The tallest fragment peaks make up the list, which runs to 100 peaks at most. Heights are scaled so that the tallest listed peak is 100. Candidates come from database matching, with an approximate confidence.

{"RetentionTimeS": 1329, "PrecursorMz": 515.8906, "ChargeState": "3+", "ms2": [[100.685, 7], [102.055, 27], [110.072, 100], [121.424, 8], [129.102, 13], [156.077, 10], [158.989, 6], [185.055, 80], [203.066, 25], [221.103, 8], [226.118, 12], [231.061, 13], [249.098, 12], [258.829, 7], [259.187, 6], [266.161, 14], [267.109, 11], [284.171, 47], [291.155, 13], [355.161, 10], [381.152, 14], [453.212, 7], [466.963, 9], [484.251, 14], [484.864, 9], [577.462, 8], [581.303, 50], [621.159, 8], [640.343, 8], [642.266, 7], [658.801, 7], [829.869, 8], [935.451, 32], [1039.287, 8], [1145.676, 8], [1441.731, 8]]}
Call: DDNEHPQEPAEHK
Estimated probability: 90%
Could also be: nothing close
Mods: none | Formula: C63H92N20O26 | Calculated monoisotopic mass: 1544.6492 Da | Precursor error: +0.5 ppm | Explained intensity: 64% | Cleavages seen: 5 of 12 | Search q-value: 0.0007 | Order not shown by the fragments: N3-H5, P6-E8, A10-E11, H12-K13
Ions assigned: imm H 110.072; y5 581.303; y2 284.171; y8 935.451; imm E 102.055; a2 203.066; y2-H2O 266.161; int NEH 381.152; y4 484.251; y5^2 291.155; b2 231.061; y1-H2O 129.102; int EH-H2O 249.098; int PQ 226.118; int EH 267.109; int PQE 355.161

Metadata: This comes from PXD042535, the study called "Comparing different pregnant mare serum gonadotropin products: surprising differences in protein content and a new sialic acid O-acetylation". The origin of the sample is Equus caballus. Enzyme used for proteolysis: trypsin. The measurements were made on Q Exactive.